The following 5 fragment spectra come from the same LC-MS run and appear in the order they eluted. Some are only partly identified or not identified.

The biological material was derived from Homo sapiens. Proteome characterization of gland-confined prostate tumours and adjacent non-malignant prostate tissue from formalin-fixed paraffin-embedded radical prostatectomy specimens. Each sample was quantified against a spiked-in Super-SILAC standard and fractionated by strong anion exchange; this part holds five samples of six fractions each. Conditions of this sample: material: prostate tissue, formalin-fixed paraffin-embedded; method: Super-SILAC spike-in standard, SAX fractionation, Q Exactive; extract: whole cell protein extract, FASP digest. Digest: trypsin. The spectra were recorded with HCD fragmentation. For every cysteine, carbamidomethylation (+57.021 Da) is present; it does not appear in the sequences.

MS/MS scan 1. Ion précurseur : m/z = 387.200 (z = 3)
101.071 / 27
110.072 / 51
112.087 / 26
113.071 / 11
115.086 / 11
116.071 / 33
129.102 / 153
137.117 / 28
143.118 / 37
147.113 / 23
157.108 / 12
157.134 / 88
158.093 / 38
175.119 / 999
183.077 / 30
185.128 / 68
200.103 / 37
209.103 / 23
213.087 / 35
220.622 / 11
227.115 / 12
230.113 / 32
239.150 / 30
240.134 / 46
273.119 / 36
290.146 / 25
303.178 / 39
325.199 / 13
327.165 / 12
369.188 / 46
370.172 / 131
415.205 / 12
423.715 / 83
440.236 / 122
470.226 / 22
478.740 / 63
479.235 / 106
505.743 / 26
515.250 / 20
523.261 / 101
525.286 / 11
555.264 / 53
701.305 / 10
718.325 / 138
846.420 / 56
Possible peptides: {"LAQ(deam)KYDHQR": "60%", "LAQKYDHQR via the M+1 peak": "35%"}
Deamidation and a 13C precursor both add about 1 Da.
Observed mass: 1158.578 Da
Marked peaks (best match): 101.071: imm. Q, 110.072: imm. H, 112.087: imm. R-NH3, 157.108: y1-H2O+, 157.134: a2+, 158.093: y1-NH3+, 175.119: y1+, 185.128: b2+, 220.622: y3++, 303.178: y2+, 415.205: y6-NH3++, 423.715: y6++, 440.236: y3+, 479.235: y7-H2O++, 555.264: y4+, 701.305: y5-NH3+, 718.325: y5+, 846.420: y6+

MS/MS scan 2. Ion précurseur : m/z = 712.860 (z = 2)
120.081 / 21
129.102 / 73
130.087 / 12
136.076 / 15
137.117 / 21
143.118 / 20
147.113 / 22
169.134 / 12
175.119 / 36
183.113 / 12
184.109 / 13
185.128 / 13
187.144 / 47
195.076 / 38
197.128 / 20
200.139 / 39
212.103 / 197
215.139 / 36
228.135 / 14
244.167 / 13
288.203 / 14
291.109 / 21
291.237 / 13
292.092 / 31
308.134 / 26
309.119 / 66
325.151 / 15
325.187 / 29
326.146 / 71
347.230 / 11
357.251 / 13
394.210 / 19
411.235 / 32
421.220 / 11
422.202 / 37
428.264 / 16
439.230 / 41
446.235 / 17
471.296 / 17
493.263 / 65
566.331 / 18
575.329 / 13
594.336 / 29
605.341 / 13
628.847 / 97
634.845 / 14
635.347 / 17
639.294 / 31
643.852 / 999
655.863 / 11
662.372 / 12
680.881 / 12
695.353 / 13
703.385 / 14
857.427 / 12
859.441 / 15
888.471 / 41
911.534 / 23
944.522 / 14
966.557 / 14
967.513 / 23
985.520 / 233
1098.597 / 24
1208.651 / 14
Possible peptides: {"NPNLPPETVDSLK via the M+1 peak": "90%"}
Modifications: none
Observed mass: 1423.705 Da (M+1 peak)
Marked peaks: 129.102: y1-H2O+, 130.087: y1-NH3+, 147.113: y1+, 184.109: a2+, 195.076: b2-NH3+, 212.103: b2+, 308.134: b3-H2O+, 309.119: b3-NH3+, 325.187: PNL internal, 326.146: b3+, 347.230: y3+, 411.235: a4+, 421.220: b4-H2O+, 422.202: b4-NH3+, 439.230: b4+, 493.263: y9++, 639.294: PPETVD internal, 662.372: y6+, 888.471: y8+, 967.513: y9-H2O+, 985.520: y9+, 1098.597: y10+

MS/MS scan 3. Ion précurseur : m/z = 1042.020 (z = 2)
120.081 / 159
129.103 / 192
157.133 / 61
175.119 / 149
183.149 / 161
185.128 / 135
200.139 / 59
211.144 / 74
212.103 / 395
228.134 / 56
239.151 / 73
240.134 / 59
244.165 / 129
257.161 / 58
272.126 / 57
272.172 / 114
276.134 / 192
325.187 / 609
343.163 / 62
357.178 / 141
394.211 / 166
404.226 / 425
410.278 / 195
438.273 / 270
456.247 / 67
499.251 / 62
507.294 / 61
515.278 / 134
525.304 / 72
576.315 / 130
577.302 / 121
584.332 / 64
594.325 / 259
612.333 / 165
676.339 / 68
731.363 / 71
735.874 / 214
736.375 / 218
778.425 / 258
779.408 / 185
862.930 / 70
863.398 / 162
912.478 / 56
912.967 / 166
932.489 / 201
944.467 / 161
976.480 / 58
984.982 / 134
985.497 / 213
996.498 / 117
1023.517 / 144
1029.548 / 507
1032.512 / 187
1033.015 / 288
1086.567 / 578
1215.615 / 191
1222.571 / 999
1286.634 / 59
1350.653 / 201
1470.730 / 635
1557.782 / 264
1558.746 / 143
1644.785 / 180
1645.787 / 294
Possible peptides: {"LPNLSSPSAEGPPGPPSGPAPR via the M+1 peak": "90%"}
Modifications: none
Observed mass: 2082.025 Da (M+1 peak)
Marked peaks: 175.119: y1+, 183.149: a2+, 200.139: NL-CO internal, 211.144: b2+, 212.103: PN internal, 228.134: NL internal, 272.126: SSP internal, 272.172: y2+, 325.187: b3+, 343.163: SPSA internal, 410.278: a4+, 438.273: b4+, 499.251: PNLSS internal, 507.294: b5-H2O+, 515.278: y11++, 525.304: b5+, 594.325: b6-H2O+, 612.333: b6+, 735.874: y16++, 736.375: y16++ M+1, 778.425: y8+, 932.489: y10+, 976.480: y21-NH3++, 984.982: y21++, 996.498: b10+, 1029.548: y11+, 1033.015: p-NH3++, 1086.567: y12+, 1215.615: y13+, 1286.634: y14+, 1470.730: y16+, 1557.782: y17+, 1644.785: y18+, 1645.787: y18+ M+1

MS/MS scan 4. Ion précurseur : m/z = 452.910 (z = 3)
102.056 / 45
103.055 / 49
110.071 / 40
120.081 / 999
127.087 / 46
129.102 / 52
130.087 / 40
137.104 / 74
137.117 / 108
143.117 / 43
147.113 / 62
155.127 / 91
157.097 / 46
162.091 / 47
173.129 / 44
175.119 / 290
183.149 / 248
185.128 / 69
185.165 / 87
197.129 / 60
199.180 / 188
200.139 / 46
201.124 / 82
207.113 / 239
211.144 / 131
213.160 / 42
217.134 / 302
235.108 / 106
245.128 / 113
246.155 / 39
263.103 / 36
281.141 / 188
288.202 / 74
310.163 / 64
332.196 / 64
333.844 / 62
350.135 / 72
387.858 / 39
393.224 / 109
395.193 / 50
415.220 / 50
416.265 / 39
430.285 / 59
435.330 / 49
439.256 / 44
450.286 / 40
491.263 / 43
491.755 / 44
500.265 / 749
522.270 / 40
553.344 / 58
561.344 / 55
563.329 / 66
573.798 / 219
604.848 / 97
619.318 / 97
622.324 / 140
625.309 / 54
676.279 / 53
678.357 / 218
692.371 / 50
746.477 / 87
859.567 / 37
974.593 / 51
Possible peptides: {"LPFPIIDDRN(deam)R": "90%"}
Modifications: deamidation on N10
Observed mass: 1355.708 Da
Marked peaks: 120.081: imm. F, 175.119: y1+, 183.149: a2+, 211.144: b2+, 217.134: PF-CO internal, 245.128: PF internal, 281.141: y4++, 333.844: y8+++, 395.193: y6++, 415.220: y10+++, 439.256: PIID internal, 491.263: y8-H2O++, 491.755: y8-NH3++, 500.265: y8++, 573.798: y9++, 622.324: y10++

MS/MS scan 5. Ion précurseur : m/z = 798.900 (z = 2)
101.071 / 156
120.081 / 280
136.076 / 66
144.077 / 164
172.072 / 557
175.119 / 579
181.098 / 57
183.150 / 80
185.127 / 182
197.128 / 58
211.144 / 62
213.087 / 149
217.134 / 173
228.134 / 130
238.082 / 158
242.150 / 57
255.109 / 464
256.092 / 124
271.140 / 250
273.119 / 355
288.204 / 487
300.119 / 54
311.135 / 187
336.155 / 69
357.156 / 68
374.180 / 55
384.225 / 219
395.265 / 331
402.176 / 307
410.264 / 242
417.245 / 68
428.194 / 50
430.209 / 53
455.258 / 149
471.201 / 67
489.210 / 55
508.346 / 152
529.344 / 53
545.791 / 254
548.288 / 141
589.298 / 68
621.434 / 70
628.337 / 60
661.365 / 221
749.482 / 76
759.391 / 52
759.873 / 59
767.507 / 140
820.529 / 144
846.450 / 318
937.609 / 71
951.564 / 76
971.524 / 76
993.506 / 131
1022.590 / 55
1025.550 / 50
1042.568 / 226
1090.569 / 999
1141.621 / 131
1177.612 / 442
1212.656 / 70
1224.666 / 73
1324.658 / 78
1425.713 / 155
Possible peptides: {"(carb)-QTFSPFGQIMEIR": "99%"}
Modifications: carbamylation on the N-terminus
Observed mass: 1595.785 Da
Marked peaks: 101.071: imm. Q, 120.081: imm. F, 144.077: a1+, 172.072: b1+, 175.119: y1+, 242.150: QI internal, 255.109: b2-H2O+, 256.092: b2-NH3+, 273.119: b2+, 288.204: y2+, 336.155: TFS internal, 402.176: b3-H2O+, 417.245: y3+, 430.209: PFGQ internal, 489.210: b4-H2O+, 545.791: y9++, 548.288: y4+, 589.298: y10++, 661.365: y5+, 846.450: y7+, 993.506: y8+, 1090.569: y9+, 1177.612: y10+, 1324.658: y11+, 1425.713: y12+